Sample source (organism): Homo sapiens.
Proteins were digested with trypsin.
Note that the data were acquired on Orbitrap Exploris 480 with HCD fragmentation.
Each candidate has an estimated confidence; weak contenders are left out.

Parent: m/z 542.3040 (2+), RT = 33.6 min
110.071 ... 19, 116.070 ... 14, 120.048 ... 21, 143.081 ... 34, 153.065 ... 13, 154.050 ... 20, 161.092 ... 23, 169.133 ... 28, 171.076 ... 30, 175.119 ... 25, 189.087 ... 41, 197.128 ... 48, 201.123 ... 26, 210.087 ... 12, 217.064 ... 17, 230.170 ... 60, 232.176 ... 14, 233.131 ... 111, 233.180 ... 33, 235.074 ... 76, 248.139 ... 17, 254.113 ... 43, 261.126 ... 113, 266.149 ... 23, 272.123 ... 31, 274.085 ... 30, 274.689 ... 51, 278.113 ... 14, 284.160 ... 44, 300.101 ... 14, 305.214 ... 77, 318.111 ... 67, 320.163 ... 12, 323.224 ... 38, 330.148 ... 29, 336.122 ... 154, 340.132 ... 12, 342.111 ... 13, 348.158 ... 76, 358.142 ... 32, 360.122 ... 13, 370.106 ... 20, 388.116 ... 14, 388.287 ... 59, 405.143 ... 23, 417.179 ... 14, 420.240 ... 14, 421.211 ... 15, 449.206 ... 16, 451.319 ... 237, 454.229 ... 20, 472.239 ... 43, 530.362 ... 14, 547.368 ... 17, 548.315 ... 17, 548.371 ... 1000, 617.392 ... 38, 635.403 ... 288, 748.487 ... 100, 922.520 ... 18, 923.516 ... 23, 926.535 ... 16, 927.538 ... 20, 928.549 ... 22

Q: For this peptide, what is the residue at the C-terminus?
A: Lysine, i.e. K.

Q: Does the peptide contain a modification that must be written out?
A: Yes, the following: oxidation on M3 and a TMTpro tag on K7.

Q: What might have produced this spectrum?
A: TSM(ox)LSPK(tmtpro)
Conf.: confident

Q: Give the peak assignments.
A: 161.092 is a2, 171.076 is b2-H2O, 189.087 is b2, 201.123 is int LS, 217.064 is int SM(ox)-H2O, 233.131 is int M(ox)L-CO, 235.074 is int SM(ox), 261.126 is int M(ox)L, 272.123 is b3-CH4SO, 305.214 is tag ion, 318.111 is b3-H2O, 330.148 is int SM(ox)L-H2O, 336.122 is b3, 348.158 is int SM(ox)L, 421.211 is a4, 449.206 is b4, 451.319 is y1, 472.239 is b5-CH4SO, 530.362 is y2-H2O, 548.371 is y2, 617.392 is y3-H2O, 635.403 is y3, 748.487 is y4